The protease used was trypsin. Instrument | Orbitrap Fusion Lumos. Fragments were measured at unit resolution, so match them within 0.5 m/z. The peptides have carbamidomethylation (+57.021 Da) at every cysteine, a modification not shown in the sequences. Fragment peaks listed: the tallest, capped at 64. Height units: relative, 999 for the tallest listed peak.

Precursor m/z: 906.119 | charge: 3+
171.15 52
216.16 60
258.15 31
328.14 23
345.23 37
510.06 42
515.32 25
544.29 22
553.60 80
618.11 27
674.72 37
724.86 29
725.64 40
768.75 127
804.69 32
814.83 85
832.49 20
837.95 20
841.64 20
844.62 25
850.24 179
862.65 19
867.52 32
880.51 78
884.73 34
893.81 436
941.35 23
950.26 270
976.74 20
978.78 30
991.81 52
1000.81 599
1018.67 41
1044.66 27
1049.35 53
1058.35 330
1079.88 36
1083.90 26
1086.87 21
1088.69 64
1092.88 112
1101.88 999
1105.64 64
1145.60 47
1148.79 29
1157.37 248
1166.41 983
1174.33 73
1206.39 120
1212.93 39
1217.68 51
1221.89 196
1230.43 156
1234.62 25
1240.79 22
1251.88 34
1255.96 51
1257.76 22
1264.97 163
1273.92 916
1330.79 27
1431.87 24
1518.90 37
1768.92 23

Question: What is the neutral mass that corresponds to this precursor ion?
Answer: Take the m/z, subtract 1.00728, multiply what remains by 3, and you get 2715.335 Da.

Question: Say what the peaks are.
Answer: 1101.88 -> y20²⁺, 1166.41 -> y21²⁺, 1273.92 -> y23²⁺, 1000.81 -> y18²⁺, 893.81 -> y16²⁺, 1058.35 -> y19²⁺ or b20²⁺, 950.26 -> y17²⁺, 1157.37 -> y21-H2O²⁺, 850.24 -> y15²⁺ or b16²⁺, 1264.97 -> y23-H2O²⁺ or y23-NH3²⁺, 1230.43 -> y22²⁺, 768.75 -> y14²⁺, 1092.88 -> y20-H2O²⁺ or y20-NH3²⁺, 814.83 -> y22-H2O³⁺ or y22-NH3³⁺, 553.60 -> y10²⁺, 1105.64 -> y10, 171.15 -> b2, 1217.68 -> y11-NH3, 1018.67 -> y9, 258.15 -> b3, 724.86 -> y13²⁺, 618.11 -> y11²⁺, 1330.79 -> y12-NH3, 1234.62 -> y11, 515.32 -> b5, 1768.92 -> y16-NH3

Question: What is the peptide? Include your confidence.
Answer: AVSQESDTLSYSTIESPGYVGTIRR [99%]

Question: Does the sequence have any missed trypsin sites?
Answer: It contains 1, located after R24.

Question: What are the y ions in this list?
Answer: y9, y10, y11, y13, y14, y16, y17, y18, y20, y21, y22 and y23.

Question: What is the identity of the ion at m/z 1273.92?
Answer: That's y23²⁺ at m/z 1273.92, in other words the last 23 residues (SQESDTLSYSTIESPGYVGTIRR), charge 2+.